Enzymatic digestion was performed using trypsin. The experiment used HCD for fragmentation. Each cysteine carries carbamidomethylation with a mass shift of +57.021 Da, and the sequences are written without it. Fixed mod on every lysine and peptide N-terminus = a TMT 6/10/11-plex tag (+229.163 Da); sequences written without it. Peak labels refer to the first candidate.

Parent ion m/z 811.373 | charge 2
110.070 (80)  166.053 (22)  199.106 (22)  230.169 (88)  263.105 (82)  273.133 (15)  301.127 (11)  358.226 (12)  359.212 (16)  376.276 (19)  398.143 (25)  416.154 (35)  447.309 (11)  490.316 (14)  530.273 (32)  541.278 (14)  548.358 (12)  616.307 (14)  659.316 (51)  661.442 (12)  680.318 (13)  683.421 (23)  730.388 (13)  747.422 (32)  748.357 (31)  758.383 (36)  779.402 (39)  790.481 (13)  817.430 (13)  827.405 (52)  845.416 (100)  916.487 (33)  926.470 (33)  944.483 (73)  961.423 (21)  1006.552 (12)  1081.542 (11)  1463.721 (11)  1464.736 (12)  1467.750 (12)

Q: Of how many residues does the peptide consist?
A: The peptide is 12 residues long.

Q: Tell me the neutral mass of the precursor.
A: By the relation M = (m/z − 1.00728) × 2, M is 1620.731 Da.

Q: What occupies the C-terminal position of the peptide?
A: It is methionine (M).

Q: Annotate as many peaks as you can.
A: 166.053 (y1); 263.105 (y2); 358.226 (b1); 530.273 (b3); 659.316 (b4); 758.383 (b5); 845.416 (b6); 944.483 (b7); 1081.542 (b8); 541.278 (b8++); 680.318 (b10++); 199.106 (y2-CH4SO); 827.405 (b6-H2O); 926.470 (b7-H2O); 730.388 (a5); 916.487 (a7); 273.133 (internal-HY-CO); 301.127 (internal-HY); 416.154 (internal-HYD); 110.070 (H immonium); 230.169 (intact tag)

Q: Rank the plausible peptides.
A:
1. QGDEVSVHYDPM[Oxidation] (95%)

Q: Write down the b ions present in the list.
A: b1, b3, b4, b5, b6, b7, b8 and b10.